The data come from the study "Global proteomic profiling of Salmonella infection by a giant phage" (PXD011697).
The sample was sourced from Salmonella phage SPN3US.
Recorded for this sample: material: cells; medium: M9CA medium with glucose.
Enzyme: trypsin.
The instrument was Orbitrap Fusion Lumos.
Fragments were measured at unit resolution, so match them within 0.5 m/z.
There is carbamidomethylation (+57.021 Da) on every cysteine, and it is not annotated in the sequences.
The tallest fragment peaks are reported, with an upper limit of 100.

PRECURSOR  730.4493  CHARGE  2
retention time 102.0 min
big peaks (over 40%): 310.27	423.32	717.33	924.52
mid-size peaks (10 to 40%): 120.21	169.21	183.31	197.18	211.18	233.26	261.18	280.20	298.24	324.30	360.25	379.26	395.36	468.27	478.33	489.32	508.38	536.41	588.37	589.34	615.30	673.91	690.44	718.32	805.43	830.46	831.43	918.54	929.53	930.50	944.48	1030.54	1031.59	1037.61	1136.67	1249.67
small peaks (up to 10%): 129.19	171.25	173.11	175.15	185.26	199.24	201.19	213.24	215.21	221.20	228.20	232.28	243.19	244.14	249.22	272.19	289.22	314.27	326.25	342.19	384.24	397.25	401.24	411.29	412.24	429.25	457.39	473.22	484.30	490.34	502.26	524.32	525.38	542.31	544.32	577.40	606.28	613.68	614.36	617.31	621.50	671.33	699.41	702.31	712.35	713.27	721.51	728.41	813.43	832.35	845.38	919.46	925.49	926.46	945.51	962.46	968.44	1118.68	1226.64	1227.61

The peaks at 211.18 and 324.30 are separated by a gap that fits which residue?
The observed gap, 113.12, agrees with the residue mass of leucine or isoleucine (L/I), 113.08.

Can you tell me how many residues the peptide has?
The peptide is 13 residues long.

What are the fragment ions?
y4 at 468.27, y5 at 615.30, y6 at 728.41, y8 at 924.52, y9 at 1037.61, y10 at 1136.67, y11 at 1249.67, y12++ at 673.91, b2 at 211.18, b3 at 324.30, b4 at 423.32, b5 at 536.41, y1-H2O at 129.19, y10-H2O at 1118.68, a2 at 183.31, a4 at 395.36, a5 at 508.38, precursor-H2O++ at 721.51, immonium F at 120.21, y8 isotope at 925.49

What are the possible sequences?
LPLVIPVLFYTGK
Confidence: high

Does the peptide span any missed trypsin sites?
Zero.